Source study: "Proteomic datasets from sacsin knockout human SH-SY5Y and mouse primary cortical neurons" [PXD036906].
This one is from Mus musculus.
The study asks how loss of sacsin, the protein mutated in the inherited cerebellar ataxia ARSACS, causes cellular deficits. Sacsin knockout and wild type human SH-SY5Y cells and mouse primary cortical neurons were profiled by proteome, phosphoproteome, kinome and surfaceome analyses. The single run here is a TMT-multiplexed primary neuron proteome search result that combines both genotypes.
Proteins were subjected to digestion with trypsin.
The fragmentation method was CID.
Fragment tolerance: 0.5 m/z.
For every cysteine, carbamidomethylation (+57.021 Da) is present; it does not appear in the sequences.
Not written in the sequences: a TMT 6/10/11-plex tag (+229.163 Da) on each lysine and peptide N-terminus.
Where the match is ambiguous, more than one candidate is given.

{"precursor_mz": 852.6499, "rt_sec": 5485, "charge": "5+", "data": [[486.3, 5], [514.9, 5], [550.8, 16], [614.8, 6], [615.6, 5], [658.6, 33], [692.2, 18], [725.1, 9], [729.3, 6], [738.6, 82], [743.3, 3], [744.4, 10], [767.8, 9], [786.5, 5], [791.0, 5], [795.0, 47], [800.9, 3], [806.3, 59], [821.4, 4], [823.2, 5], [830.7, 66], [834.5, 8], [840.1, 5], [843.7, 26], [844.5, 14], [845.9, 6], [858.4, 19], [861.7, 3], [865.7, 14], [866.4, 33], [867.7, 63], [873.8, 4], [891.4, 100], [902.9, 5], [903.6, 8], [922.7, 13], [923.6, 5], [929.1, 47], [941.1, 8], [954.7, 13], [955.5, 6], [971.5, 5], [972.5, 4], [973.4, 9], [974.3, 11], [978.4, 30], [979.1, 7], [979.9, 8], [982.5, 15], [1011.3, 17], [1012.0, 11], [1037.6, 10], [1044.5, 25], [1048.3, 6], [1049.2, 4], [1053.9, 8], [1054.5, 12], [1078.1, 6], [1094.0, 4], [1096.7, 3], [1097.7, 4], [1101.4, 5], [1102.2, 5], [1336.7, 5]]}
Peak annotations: 514.9: y_7(2+), 658.6: y_10(2+) +SEA, 738.6: y_11(2+) +C, 795.0: y_12(2+) +L, 830.7: y_13(2+) +A, 866.4: y_14(2+) +A, 922.7: y_15(2+) +L, 1044.5: y_18(2+) +GAD, 954.7: y_25(3+), 978.4: y_26(3+) +A, 858.4: b_6, 971.5: b_7 +L, 1037.6: b_17(2+), 725.1: b_18(3+) +V, 744.4: b_19(3+) +G, 767.8: b_20(3+) +A, 806.3: b_21(3+) +D, 867.7: b_23(3+) +LA, 891.4: b_24(3+) +A, 929.1: b_25(3+) +L, 982.5: b_26(3+) +C, 550.8: b_8(2+) or y_8(2+), 1011.3: b_27(3+) or y_27(3+)
Sequence: LADDVDLEQVANETHGHVGADLAALCSEAALQAIRK
Certainty: 99%
Other candidates: none in contention
Modifications: only the fixed ones
Formula: C176[13C]8H302N50[15N]2O61S
Precursor error: +1.7 ppm
Bonds covered: 15 of 35
Taxon: Mus musculus
Observed mass: 4258.213 Da
Order taken from the database: L1-D6, E8-V10, N12-H17, S27-A29, A30-K36